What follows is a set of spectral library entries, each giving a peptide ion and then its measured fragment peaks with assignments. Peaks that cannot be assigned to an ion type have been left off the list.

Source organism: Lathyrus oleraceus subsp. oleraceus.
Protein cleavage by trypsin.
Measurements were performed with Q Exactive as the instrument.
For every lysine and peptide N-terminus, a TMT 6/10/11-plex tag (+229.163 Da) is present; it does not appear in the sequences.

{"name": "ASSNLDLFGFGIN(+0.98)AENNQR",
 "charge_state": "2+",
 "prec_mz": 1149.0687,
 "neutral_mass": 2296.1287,
 "MZ": [120.0809, 175.1192, 205.0970, 228.1344, 230.1699, 273.2124, 286.1514, 301.2074, 303.1776, 360.2440, 388.2391, 400.1935, 417.2199, 447.2762, 457.2656, 475.2711, 514.2379, 531.2632, 561.3194, 589.3137, 674.4004, 702.3956, 731.3414, 817.4252, 902.5134, 930.5087, 1134.5941, 1220.5616, 1480.7251, 1481.7183],
 "relInt": [16, 19, 4, 4, 83, 24, 7, 29, 12, 7, 17, 7, 8, 9, 3, 21, 6, 14, 6, 33, 9, 9, 48, 100, 9, 12, 7, 12, 7, 11],
 "ion": ["immonium F", "y1", "internal-FG", "internal-NL", "intact tag", "a1", "y2-NH3", "b1", "y2", "a2", "b2", "y3-NH3", "y3", "a3", "b3-H2O", "b3", "y4-NH3", "y4", "a4", "b4", "a5", "b5", "y6", "b6", "a7", "b7", "b9", "y11", "y13", "y13 isotope"]}
Chance of being right: 99%

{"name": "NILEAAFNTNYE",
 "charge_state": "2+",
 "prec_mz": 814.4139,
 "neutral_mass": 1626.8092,
 "MZ": [120.0810, 136.0758, 188.1033, 198.0873, 215.1396, 216.0980, 230.1702, 243.1338, 262.1185, 311.1235, 316.2189, 344.2134, 429.3032, 457.2980, 542.3866, 570.3804, 671.4291, 699.4241, 770.4611, 841.4978, 988.5695],
 "relInt": [54, 40, 5, 10, 3, 15, 50, 4, 8, 7, 6, 37, 16, 45, 6, 36, 9, 100, 70, 63, 9],
 "ion": ["immonium F", "immonium Y", "internal-NT-CO", "internal-NT-H2O", "internal-LE-CO", "internal-NT", "intact tag", "internal-LE", "internal-FN", "y2", "a1", "b1", "a2", "b2", "a3", "b3", "a4", "b4", "b5", "b6", "b7"]}
Chance of being right: 99%

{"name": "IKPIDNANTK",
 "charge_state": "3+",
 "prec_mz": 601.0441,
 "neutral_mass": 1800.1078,
 "MZ": [230.1701, 315.2591, 326.1703, 343.2539, 376.2755, 477.3219, 574.3379, 591.3663, 595.3674, 654.3912, 672.5180, 683.4311, 700.5131, 759.4164, 776.4469, 873.4561, 882.6555, 891.4740, 910.6488, 1025.6790, 1084.5846, 1101.6119, 1111.7281, 1139.7189, 1458.8704, 1801.1174],
 "relInt": [100, 22, 3, 23, 23, 17, 3, 13, 4, 2, 24, 4, 38, 3, 22, 2, 17, 8, 6, 68, 7, 21, 5, 26, 10, 23],
 "ion": ["intact tag", "a1", "internal-PID", "b1", "y1", "y2", "y3-NH3", "y3", "precursor-NH3+++", "b8-NH3++", "a2", "internal-KPID", "b2", "y5-NH3", "y5", "y6-H2O", "a4", "y6", "b4", "b5", "y8-NH3", "y8", "a6", "b6", "y9", "precursor"]}
Chance of being right: 99%

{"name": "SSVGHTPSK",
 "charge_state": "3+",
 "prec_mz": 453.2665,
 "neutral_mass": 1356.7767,
 "MZ": [110.0715, 195.0875, 230.1700, 280.6836, 289.2070, 317.2020, 376.2394, 376.2752, 386.2225, 390.7325, 404.2341, 445.2971, 463.3078, 475.3082, 485.2916, 503.3022, 532.3294, 542.3135, 560.3238, 560.3616, 661.4096, 669.3872, 697.3852],
 "relInt": [87, 6, 37, 6, 4, 11, 11, 22, 4, 2, 41, 3, 33, 20, 4, 33, 4, 3, 100, 32, 2, 7, 6],
 "ion": ["immonium H", "internal-GH", "intact tag", "y3++", "a1", "b1", "a2", "y1", "b2-H2O", "y5-H2O++", "b2", "y2-H2O", "y2", "a3", "b3-H2O", "b3", "a4", "b4-H2O", "b4", "y3", "y4", "a5", "b5"]}
Chance of being right: 99%

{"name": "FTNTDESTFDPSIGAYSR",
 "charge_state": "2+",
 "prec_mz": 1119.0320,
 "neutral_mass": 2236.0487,
 "MZ": [120.0809, 136.0758, 157.0974, 167.0815, 175.1190, 185.0919, 216.0978, 230.1702, 242.1502, 245.1242, 251.1028, 262.1511, 292.1300, 329.1817, 349.2434, 355.1969, 377.2382, 379.1621, 408.1878, 425.2147, 426.2358, 450.2914, 478.2867, 496.2525, 536.2466, 553.2728, 564.3344, 589.2988, 592.3292, 665.3817, 693.3745, 808.4045, 832.4312, 833.4160, 850.4418, 909.4499, 937.4454, 1024.4800, 1107.5170, 1387.6219],
 "relInt": [2, 4, 2, 2, 6, 4, 1, 36, 1, 4, 2, 3, 2, 2, 10, 2, 12, 2, 3, 2, 2, 3, 7, 1, 1, 4, 2, 1, 7, 3, 2, 14, 7, 6, 100, 2, 7, 2, 2, 10],
 "ion": ["immonium F", "immonium Y", "internal-PS-CO", "internal-PS-H2O", "y1", "internal-PS", "internal-TN", "intact tag", "internal-IGA", "y2-NH3", "internal-YS", "y2", "internal-GAY", "internal-SIGA", "a1", "internal-PSIG", "b1", "internal-GAYS", "y3-NH3", "y3", "internal-PSIGA", "a2", "b2", "y4", "y5-NH3", "y5", "a3", "internal-PSIGAY", "b3", "a4", "b4", "b5", "y8-H2O", "y8-NH3", "y8", "a6", "b6", "b7", "b8-H2O", "b10"]}
Chance of being right: 99%